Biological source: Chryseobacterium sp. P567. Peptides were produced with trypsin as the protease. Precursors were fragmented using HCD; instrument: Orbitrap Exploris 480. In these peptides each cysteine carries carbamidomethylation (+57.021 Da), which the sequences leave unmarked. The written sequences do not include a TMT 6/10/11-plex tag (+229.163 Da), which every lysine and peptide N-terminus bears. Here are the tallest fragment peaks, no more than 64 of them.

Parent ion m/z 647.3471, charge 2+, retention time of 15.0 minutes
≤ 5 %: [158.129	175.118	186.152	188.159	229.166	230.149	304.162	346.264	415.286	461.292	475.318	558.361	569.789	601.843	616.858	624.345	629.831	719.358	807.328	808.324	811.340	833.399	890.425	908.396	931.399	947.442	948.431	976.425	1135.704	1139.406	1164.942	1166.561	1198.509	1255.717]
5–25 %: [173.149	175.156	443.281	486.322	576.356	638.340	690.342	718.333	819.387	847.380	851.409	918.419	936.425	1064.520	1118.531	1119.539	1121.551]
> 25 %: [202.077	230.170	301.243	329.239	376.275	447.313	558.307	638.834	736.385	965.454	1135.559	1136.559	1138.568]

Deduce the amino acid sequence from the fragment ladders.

From precursor m/z 647.3471 and charge 2+, the neutral mass comes to 1292.680 Da.

y series, reading in from the C-terminus, initial value water plus a proton (19.018):
y1 376.275: +357.257 = K(+229.16)
y2 447.313: +71.038 = A
y3 576.356: +129.043 = E
y4 736.385: +160.029 = C(+57.02)
y5 851.409: +115.024 = D
y6 965.454: +114.045 = N
Gap from the last y ion to MH+: 328.23 = V with the terminal +229.16

b series, read from the N-terminus, beginning at a proton (1.007):
b1 329.239: +328.232 = V with the terminal +229.16
b2 443.281: +114.042 = N
b3 558.307: +115.026 = D
b4 718.333: +160.026 = C(+57.02)
b5 847.380: +129.047 = E
b6 918.419: +71.039 = A
Beyond the last b ion, up to the whole peptide (MH+, less water): 357.26 = K(+229.16)

The peptide comes out as VNDCEAK, calculated mass 1292.680 Da.

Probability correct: 99%
Interpreted peaks:
ion	m/z
y1	376.275
y2	447.313
y3	576.356
y4	736.385
y5	851.409
y6	965.454
b1	329.239
b2	443.281
b3	558.307
b4	718.333
b5	847.380
b6	918.419
y4-NH3	719.358
y5-H2O	833.399
y6-H2O	947.442
y6-NH3	948.431
a1	301.243
a2	415.286
a4	690.342
a5	819.387
a6	890.425
prec-H2O 2+	638.340
prec-NH3 2+	638.834
tag ion	230.170